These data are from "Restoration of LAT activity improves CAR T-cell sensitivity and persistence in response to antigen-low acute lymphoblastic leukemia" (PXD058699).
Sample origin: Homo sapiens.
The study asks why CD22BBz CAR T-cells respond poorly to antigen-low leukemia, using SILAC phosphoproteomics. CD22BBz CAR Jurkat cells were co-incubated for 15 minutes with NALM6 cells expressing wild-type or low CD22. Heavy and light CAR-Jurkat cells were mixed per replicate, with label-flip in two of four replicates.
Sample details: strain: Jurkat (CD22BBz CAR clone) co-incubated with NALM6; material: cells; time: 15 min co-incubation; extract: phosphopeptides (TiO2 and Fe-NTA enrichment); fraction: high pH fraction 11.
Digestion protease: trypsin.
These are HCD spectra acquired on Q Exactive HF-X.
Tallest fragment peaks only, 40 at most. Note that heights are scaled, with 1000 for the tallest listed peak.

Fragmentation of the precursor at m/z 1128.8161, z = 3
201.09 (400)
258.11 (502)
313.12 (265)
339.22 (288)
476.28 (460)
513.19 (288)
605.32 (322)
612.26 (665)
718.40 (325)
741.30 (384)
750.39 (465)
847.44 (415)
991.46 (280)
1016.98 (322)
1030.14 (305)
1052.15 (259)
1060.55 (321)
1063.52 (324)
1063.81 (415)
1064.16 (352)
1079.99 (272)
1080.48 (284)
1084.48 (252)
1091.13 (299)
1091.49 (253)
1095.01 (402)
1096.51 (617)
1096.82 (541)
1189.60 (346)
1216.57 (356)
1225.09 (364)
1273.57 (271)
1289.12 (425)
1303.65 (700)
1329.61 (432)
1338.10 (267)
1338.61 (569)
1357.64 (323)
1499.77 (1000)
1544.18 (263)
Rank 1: AEGAS[Phospho]DVENNEGVTNHT[Phospho]PVNENVELEHSTK[Label:2H(4)] [0.55]; AEGAS[Phospho]DVENNEGVT[Phospho]NHTPVNENVELEHSTK[Label:2H(4)] [0.45]
Same sequence; the site is what is uncertain.
Protein match: Nuclear protein MDM1 (MDM1, Q8TC05); Species: Homo sapiens
What each peak is (top candidate): 339.22 is y3; 476.28 is y4; 605.32 is y5; 718.40 is y6; 847.44 is y7; 1060.55 is y9; 1189.60 is y10; 1303.65 is y11; 1499.77 is y13; 750.39 is y13²⁺; 1016.98 is y17²⁺; 1095.01 is y19²⁺; 1216.57 is y21²⁺; 1273.57 is y22²⁺; 1338.10 is y23²⁺; 201.09 is b2; 258.11 is b3; 1289.12 is y23-H3PO4²⁺; 1329.61 is y23-NH3²⁺; 513.19 is b6-H3PO4; 612.26 is b7-H3PO4; 741.30 is b8-H3PO4